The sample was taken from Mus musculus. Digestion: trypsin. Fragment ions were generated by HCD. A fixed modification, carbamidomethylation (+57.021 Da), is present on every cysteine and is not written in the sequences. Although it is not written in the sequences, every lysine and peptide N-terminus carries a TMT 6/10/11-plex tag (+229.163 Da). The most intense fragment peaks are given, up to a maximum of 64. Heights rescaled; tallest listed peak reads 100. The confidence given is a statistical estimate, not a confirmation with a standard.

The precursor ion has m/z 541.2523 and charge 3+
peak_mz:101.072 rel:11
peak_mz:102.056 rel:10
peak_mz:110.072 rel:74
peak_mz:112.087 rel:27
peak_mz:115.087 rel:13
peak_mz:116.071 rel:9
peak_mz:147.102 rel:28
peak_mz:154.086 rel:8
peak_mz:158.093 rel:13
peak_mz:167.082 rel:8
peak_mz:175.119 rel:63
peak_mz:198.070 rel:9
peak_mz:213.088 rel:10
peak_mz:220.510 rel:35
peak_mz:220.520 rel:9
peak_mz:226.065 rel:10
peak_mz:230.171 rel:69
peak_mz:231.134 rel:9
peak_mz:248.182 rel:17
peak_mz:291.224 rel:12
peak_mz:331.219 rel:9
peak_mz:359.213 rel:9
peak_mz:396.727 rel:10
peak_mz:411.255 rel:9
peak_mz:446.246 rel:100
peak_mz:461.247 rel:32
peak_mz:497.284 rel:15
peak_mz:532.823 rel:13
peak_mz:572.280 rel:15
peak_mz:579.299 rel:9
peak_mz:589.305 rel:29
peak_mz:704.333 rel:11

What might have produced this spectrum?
{"ESPPT(ph)PDQGAASR": "fairly confident, 95%"}

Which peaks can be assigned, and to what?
[(446.246, "b2"), (230.171, "tag ion"), (175.119, "y1"), (461.247, "y5"), (589.305, "y6"), (112.087, "imm R-NH3"), (572.280, "y6-NH3"), (158.093, "y1-NH3"), (704.333, "y7"), (101.072, "imm Q"), (102.056, "imm E"), (359.213, "b1"), (331.219, "a1")]

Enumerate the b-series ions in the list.
b1 and b2.